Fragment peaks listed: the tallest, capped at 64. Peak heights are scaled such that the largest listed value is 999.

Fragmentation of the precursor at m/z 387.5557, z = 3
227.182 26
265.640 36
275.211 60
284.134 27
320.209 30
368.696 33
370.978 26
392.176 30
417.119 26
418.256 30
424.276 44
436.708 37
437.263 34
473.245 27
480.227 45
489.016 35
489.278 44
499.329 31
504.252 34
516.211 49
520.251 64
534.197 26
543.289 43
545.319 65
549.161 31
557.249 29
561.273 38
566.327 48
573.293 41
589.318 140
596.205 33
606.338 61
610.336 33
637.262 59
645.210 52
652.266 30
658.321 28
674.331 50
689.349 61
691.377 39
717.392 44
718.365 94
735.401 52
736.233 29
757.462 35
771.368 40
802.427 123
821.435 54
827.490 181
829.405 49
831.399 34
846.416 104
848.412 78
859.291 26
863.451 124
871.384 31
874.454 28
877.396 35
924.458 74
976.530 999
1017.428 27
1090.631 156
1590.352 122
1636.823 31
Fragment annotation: 606.338 (y4), 735.401 (y5), 863.451 (y6), 976.530 (y7), 545.319 (y8 2+), 589.318 (y4-NH3), 717.392 (y5-H2O), 718.365 (y5-NH3), 846.416 (y6-NH3)
Best candidate: ALLQEQFRR, 99%
Formula: C51H85N17O14 | Monoisotopic mass: 1159.6462 Da | Precursor mass error: -0.8 ppm | Bonds covered: 5 of 8 | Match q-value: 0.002 | Source protein: ATP-binding cassette sub-family F member 3 (ABCF3, Q9NUQ8) | Residues: 697-705 | Observed mass: 1159.645 Da | Order not shown by the fragments: Q6-R9

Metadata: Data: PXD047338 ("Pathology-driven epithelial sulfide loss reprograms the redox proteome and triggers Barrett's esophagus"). Organism of origin: Homo sapiens. Recorded for this sample: material: esophageal biopsy. The peptides result from digestion with trypsin. Tandem mass spectra were obtained on timsTOF Pro 2.